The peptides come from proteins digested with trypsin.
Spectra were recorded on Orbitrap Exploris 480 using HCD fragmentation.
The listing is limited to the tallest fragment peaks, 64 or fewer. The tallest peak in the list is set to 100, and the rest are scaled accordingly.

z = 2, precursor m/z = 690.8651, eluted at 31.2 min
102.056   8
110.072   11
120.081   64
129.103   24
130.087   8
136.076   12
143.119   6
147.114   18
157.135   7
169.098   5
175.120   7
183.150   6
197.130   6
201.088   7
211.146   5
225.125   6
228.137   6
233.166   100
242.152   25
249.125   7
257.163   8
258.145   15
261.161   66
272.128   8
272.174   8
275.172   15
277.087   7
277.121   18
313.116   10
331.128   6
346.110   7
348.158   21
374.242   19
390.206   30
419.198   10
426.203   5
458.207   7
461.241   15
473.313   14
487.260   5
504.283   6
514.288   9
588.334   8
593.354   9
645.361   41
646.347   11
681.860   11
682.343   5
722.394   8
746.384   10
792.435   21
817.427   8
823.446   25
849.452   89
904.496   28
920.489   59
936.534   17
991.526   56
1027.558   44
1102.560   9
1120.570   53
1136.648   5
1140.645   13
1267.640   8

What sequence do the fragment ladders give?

With m/z 690.8651 and charge 2+, the precursor has a neutral mass of 1379.716 Da.

With water plus a proton (19.018) as the starting point, the y ladder from the C-terminus reads:
y1 147.114: +128.096 = K
y2 275.172: +128.058 = Q
y3 374.242: +99.070 = V
y4 473.313: +99.071 = V
y5 588.334: +115.021 = D
y6 645.361: +57.027 = G
y7 792.435: +147.074 = F
y8 849.452: +57.017 = G
y9 920.489: +71.037 = A
y10 991.526: +71.037 = A
y11 1120.570: +129.044 = E
y12 1267.640: +147.070 = F
Step from the last y ion to MH+: 113.08 = L/I

b ladder, starting at 1.007 for a proton, read from the N-terminus:
b2 261.161: +260.154 = a gap consistent with F + L/I
b3 390.206: +129.045 = E
b4 461.241: +71.035 = A

matched_peptide = LFEAAGFGDVVQK; calculated_mass = 1379.709 Da. Note that the steps do not separate L from I.

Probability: 99%
Fragment matches: y1 at 147.114; y2 at 275.172; y3 at 374.242; y4 at 473.313; y5 at 588.334; y6 at 645.361; y7 at 792.435; y8 at 849.452; y9 at 920.489; y10 at 991.526; y11 at 1120.570; y12 at 1267.640; b2 at 261.161; b3 at 390.206; b4 at 461.241; y1-H2O at 129.103; y1-NH3 at 130.087; y2-H2O at 257.163; y2-NH3 at 258.145; y10-H2O++ at 487.260; y11-H2O at 1102.560; a2 at 233.166; p-H2O++ at 681.860; EA internal at 201.088; VQ internal at 228.137; FE-CO internal at 249.125; EAA internal at 272.128; FE internal at 277.121; FEA internal at 348.158; FEAA internal at 419.198; imm. E at 102.056; imm. F at 120.081
Another precursor seems to contribute: IQLPLAGEVTAGGR [z=2] - y1 at 175.120; b2 at 242.152; y8 at 746.384; y9 at 817.427; y11 at 1027.558; y12 at 1140.645